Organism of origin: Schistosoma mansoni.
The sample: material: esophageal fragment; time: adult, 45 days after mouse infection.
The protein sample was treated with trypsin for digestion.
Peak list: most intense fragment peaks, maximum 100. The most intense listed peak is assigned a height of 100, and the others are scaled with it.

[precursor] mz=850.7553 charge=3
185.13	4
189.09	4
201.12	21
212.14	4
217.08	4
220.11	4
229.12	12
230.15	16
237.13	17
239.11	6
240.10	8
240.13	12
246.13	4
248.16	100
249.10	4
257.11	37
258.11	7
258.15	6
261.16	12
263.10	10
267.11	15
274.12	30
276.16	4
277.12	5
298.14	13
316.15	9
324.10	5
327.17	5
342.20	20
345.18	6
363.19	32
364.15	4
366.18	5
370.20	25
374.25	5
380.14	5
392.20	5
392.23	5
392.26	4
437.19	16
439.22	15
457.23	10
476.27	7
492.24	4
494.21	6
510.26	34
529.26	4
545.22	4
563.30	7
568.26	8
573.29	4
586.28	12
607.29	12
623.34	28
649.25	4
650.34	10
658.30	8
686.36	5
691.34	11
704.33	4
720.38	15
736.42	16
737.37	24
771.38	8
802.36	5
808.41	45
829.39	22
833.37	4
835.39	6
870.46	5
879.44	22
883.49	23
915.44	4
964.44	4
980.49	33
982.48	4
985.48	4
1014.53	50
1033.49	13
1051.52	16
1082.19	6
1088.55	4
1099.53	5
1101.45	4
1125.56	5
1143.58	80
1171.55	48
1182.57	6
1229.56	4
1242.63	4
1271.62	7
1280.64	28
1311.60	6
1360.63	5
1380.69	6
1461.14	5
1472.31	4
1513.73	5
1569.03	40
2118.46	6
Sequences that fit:
#1 (ac)-VDLSEKDLNDVHEMFLLFDTK, probability 99%
Modifications: acetylation on the N-terminus | Chemical formula: C114H176N26O38S | Backbone bonds with an ion: 14 of 20 | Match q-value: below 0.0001 | Protein match: Essential myosin light chain (Q26572) | Protein positions: 2-22 | Taxon: Schistosoma mansoni | Residues the ladder does not order: V1-D2, E5-D7, L8-D10, T20-K21
Peak identities: 248.16 y2+ | 1143.58 y9+ | 1014.53 y8+ | 1171.55 b10+ | 257.11 b2+ | 510.26 y4+ | 363.19 y3+ | 1280.64 y10+ | 623.34 y5+ | 370.20 b3+ | 883.49 y7+ | 829.39 b7+ | 201.12 LS internal | 342.20 a3+ | 237.13 VH internal | 736.42 y6+ | 230.15 y2-H2O+ | 439.22 b4-H2O+ | 267.11 HE internal | 298.14 DLS-H2O internal | 261.16 FL internal | 240.13 EK-H2O internal | 229.12 a2+ | 263.10 FD internal | 457.23 b4+ | 316.15 DLS internal | 568.26 b5-H2O+ | 345.18 y3-H2O+ | 258.15 EK internal | 239.11 HE-CO internal | 1125.56 y9-H2O+ | 392.20 MFL internal | 366.18 VHE internal | 374.25 FLL internal | 217.08 SE internal | 364.15 FDT internal | 249.10 HE-H2O internal | 189.09 SE-CO internal | 545.22 HEMF internal | 492.24 y4-H2O+
Probable co-eluting peptide: LC(cam)YVALDFEQEMATAASSSSLEK (3+), giving 274.12 b2+ | 276.16 y2+ | 437.19 b3+ | 476.27 y4+ | 563.30 y5+ | 607.29 b5+ | 650.34 y6+ | 720.38 b6+ | 737.37 y7+ | 808.41 y8+ | 879.44 y9+ | 980.49 y10+ | 1051.52 y11+ | 1182.57 y12+